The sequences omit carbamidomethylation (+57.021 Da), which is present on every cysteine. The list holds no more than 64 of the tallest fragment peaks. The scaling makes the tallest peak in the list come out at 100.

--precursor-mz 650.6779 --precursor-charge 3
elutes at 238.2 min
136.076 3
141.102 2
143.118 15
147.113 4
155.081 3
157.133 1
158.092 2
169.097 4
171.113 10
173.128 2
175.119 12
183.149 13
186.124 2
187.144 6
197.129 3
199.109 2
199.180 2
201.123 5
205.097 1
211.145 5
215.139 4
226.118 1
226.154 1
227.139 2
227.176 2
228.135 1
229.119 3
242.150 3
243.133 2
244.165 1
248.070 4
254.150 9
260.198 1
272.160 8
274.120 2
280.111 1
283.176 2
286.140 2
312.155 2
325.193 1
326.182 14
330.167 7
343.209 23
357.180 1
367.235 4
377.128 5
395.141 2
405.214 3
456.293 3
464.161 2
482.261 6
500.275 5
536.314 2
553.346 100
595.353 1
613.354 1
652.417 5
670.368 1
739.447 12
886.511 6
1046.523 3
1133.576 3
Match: GITLDLGFSCFSVPLPAR
Confidence: high, 99%
Mass error: +1.9 ppm | Share of listed intensity explained: 87% | Backbone bonds with an ion: 12 of 17
Marked peaks:
136.076 3 <n/a>
141.102 2 <int PA-CO>
143.118 15 <a2+>
147.113 4 <n/a>
155.081 3 <n/a>
157.133 1 <n/a>
158.092 2 <y1-NH3+>
169.097 4 <int PA>
171.113 10 <b2+>
173.128 2 <n/a>
175.119 12 <y1+>
183.149 13 <int PL-CO>
186.124 2 <n/a>
187.144 6 <int IT-CO>
197.129 3 <int VP>
199.109 2 <n/a>
199.180 2 <n/a>
201.123 5 <int LD-CO>
205.097 1 <int GF>
211.145 5 <int PL>
215.139 4 <int IT>
226.118 1 <n/a>
226.154 1 <n/a>
227.139 2 <n/a>
227.176 2 <n/a>
228.135 1 <n/a>
229.119 3 <int LD>
242.150 3 <n/a>
243.133 2 <n/a>
244.165 1 <a3+>
248.070 4 <int SC>
254.150 9 <b3-H2O+>
260.198 1 <n/a>
272.160 8 <b3+>
274.120 2 <n/a>
280.111 1 <n/a>
283.176 2 <n/a>
286.140 2 <int DLG>
312.155 2 <int TLD-H2O>
325.193 1 <n/a>
326.182 14 <y3-NH3+>
330.167 7 <int TLD>
343.209 23 <y3+>
357.180 1 <n/a>
367.235 4 <b4-H2O+>
377.128 5 <int FSC-H2O>
395.141 2 <int FSC>
405.214 3 <int LGFS>
456.293 3 <y4+>
464.161 2 <n/a>
482.261 6 <b5-H2O+>
500.275 5 <b5+>
536.314 2 <y5-NH3+>
553.346 100 <y5+>
595.353 1 <n/a>
613.354 1 <b6+>
652.417 5 <y6+>
670.368 1 <n/a>
739.447 12 <y7+>
886.511 6 <y8+>
1046.523 3 <n/a>
1133.576 3 <y10+>

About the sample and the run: The sample was taken from Homo sapiens. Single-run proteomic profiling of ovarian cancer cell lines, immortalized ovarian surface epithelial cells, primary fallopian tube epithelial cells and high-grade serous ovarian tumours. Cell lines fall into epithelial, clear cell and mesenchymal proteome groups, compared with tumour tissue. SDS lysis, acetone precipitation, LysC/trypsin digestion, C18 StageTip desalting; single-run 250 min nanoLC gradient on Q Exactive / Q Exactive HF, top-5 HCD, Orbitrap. Recorded for this sample: material: cell line; strain: JHOS4. Digested with trypsin. MS2 fragmentation method: HCD.